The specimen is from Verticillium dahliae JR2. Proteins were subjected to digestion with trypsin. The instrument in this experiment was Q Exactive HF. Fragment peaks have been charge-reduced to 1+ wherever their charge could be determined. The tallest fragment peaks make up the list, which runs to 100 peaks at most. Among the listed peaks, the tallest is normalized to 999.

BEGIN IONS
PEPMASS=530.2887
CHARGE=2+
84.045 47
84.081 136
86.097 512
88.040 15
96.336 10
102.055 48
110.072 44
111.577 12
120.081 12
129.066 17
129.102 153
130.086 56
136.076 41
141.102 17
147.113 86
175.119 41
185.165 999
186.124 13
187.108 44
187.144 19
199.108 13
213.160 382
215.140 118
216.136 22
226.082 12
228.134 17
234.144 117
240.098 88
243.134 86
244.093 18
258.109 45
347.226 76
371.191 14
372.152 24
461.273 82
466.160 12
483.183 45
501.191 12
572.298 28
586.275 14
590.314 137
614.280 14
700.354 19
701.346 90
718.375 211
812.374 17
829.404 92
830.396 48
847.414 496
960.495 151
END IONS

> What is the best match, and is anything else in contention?
VLEQENLSK (99%)

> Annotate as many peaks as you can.
84.045 → immonium E-H2O
84.081 → immonium K-NH3
86.097 → immonium L/I
102.055 → immonium E
129.102 → y(1)-H2O
130.086 → y(1)-NH3
147.113 → y(1)
185.165 → a(2)
213.160 → b(2)
215.140 → int LE-CO
216.136 → y(2)-H2O
226.082 → int EN-H2O
228.134 → int NL
234.144 → y(2)
240.098 → int EQ-H2O
243.134 → int LE
244.093 → int EN
258.109 → int EQ
347.226 → y(3)
371.191 → int LEQ
372.152 → int QEN
461.273 → y(4)
501.191 → int EQEN
572.298 → y(5)-H2O
590.314 → y(5)
701.346 → y(6)-NH3
718.375 → y(6)
829.404 → y(7)-H2O
830.396 → y(7)-NH3
847.414 → y(7)
960.495 → y(8)

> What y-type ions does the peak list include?
y1, y2, y3, y4, y5, y6, y7 and y8.